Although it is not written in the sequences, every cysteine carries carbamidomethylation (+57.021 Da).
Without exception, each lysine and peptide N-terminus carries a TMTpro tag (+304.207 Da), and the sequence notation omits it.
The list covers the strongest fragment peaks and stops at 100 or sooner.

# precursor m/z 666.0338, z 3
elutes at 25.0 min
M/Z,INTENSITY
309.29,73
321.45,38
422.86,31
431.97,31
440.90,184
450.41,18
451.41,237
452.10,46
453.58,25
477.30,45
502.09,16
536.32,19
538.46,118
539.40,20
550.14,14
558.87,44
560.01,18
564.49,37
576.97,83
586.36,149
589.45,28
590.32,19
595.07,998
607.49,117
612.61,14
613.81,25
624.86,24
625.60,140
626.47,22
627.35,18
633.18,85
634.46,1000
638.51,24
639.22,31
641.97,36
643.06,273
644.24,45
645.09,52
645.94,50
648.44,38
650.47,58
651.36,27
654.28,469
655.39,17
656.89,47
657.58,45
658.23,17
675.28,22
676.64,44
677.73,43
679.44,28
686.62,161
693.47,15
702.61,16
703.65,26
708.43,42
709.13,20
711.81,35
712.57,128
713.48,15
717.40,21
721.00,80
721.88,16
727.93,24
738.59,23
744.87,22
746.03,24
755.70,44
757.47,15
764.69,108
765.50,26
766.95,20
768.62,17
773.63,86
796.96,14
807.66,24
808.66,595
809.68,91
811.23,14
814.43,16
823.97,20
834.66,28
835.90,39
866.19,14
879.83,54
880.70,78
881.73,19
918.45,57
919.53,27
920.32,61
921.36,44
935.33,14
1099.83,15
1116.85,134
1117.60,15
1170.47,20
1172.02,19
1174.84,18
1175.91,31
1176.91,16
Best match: VTSSEPPNPASSSK
Conf.: 99%
PTMs: only the fixed ones
Calculated monoisotopic mass: 1995.0770 Da
Explained intensity: 49%
Backbone bonds with an ion: 7 of 13
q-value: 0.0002
From protein: UBX domain-containing protein 4 (UBXN4, Q92575)
Residues: 446-459
Taxon: Homo sapiens
Neutral mass: 1995.080 Da
Residues the ladder does not order: V1-S4, P6-N8, P9-A10
Explained peaks: y6++ 440.90; y1 451.41; y2 538.46; y2 isotope 539.40; a3 564.49; y9++ 595.07; b9++ or y3-H2O 607.49; y3 625.60; y3 isotope 626.47; b10++ 643.06; b4 679.44; b11++ 686.62; y4 712.57; y4 isotope 713.48; b12-H2O++ 721.00; b13-H2O++ 764.69; b13++ 773.63; b5 808.66; b5 isotope 809.68; y6 880.70; y6 isotope 881.73; b8 1116.85

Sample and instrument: The biological material was derived from Homo sapiens. The sample: strain: Ramos; material: cells. The peptides result from digestion with trypsin. Precursors were fragmented using CID. MS2 resolution: low (0.5 m/z tolerance).